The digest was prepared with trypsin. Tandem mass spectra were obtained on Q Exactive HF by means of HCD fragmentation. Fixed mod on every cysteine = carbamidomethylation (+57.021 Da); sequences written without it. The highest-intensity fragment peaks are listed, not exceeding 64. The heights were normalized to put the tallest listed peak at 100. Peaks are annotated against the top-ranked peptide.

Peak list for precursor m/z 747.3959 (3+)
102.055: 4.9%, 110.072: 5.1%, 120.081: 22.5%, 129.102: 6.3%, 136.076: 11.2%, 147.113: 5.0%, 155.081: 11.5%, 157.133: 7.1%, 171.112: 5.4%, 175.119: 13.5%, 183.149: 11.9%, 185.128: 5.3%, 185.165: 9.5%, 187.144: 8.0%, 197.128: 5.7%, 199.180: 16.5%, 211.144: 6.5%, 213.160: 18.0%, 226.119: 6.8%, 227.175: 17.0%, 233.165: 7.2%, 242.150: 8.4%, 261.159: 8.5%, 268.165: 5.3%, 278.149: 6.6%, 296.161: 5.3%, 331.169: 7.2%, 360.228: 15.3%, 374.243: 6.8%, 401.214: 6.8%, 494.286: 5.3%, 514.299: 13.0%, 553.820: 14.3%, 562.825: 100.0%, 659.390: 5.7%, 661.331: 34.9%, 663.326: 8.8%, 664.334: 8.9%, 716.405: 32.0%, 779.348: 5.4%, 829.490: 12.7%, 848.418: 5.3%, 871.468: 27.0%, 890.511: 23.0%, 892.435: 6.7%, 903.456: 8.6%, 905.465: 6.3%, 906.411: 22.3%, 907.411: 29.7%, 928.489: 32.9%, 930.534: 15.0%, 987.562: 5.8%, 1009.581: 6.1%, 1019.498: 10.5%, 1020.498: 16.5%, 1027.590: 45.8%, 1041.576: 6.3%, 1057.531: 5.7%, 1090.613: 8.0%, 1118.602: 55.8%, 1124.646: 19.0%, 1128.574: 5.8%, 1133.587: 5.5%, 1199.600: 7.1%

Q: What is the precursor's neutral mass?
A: 2239.166 Da, from (m/z − 1.00728) × 3.

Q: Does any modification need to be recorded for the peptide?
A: No, none to report.

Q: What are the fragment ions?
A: 175.12 (y1); 401.21 (y3); 661.33 (y5); 331.17 (y5²⁺); 871.47 (y7); 928.49 (y8); 1041.58 (y9); 171.11 (b2); 242.15 (b3); 903.46 (b10); 1057.53 (b12); 1128.57 (b13); 1199.60 (b14); 226.12 (int PGA); 268.17 (int LGP); 102.06 (imm. E); 136.08 (imm. Y)

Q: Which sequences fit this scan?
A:
1. LGAGAAGLYEPGAALGPLPYPER - 99%
Likely co-fragmented peptide: LLIQVGHEPMPPTLGTNVLGR/3 at m/z 748.08, with 227.18 (b2); 716.41 (y7); 829.49 (y8); 890.51 (b8); 930.53 (y9); 987.56 (b9); 1027.59 (y10); 1118.60 (b10); 1124.65 (y11)